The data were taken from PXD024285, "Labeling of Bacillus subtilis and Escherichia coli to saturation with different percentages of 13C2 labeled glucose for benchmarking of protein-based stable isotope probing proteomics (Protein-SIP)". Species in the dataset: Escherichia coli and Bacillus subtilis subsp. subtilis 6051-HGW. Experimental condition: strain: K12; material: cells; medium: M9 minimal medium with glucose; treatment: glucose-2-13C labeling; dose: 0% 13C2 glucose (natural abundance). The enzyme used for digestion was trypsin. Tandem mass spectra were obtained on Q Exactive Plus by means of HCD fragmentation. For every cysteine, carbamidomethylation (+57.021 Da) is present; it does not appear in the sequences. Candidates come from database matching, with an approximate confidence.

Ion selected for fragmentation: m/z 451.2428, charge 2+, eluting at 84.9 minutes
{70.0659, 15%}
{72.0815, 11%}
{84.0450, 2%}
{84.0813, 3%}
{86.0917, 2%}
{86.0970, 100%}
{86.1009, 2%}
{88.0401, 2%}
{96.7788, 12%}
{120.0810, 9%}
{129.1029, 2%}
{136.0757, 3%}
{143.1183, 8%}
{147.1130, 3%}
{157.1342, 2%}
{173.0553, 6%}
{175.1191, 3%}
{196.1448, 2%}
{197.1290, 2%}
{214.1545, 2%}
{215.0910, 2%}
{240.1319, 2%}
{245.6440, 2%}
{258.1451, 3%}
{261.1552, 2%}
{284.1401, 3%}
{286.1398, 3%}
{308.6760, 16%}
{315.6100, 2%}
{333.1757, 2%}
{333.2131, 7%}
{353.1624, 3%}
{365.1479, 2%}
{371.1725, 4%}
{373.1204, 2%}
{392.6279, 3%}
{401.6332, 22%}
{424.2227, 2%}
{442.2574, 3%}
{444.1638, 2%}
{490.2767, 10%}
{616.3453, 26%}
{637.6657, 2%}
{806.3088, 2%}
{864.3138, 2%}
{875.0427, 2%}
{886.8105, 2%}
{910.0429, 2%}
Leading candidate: DGLPWSVK
Conf.: likely, 80%
Also possible: none of these (long shot, 20%)
Explained peaks:
{70.0659, 15%} (imm. P)
{72.0815, 11%} (imm. V)
{84.0450, 2%} (none)
{84.0813, 3%} (imm. K-NH3)
{86.0917, 2%} (none)
{86.0970, 100%} (imm. L/I)
{86.1009, 2%} (none)
{88.0401, 2%} (a1)
{96.7788, 12%} (none)
{120.0810, 9%} (none)
{129.1029, 2%} (y1-H2O)
{136.0757, 3%} (none)
{143.1183, 8%} (none)
{147.1130, 3%} (y1)
{157.1342, 2%} (none)
{173.0553, 6%} (b2)
{175.1191, 3%} (none)
{196.1448, 2%} (none)
{197.1290, 2%} (none)
{214.1545, 2%} (none)
{215.0910, 2%} (none)
{240.1319, 2%} (none)
{245.6440, 2%} (none)
{258.1451, 3%} (a3)
{261.1552, 2%} (none)
{284.1401, 3%} (int(PW))
{286.1398, 3%} (b3)
{308.6760, 16%} (y5++)
{315.6100, 2%} (none)
{333.1757, 2%} (none)
{333.2131, 7%} (y3)
{353.1624, 3%} (int(PWS-H2O))
{365.1479, 2%} (none)
{371.1725, 4%} (int(PWS))
{373.1204, 2%} (none)
{392.6279, 3%} (none)
{401.6332, 22%} (none)
{424.2227, 2%} (none)
{442.2574, 3%} (none)
{444.1638, 2%} (none)
{490.2767, 10%} (none)
{616.3453, 26%} (y5)
{637.6657, 2%} (none)
{806.3088, 2%} (none)
{864.3138, 2%} (none)
{875.0427, 2%} (none)
{886.8105, 2%} (none)
{910.0429, 2%} (none)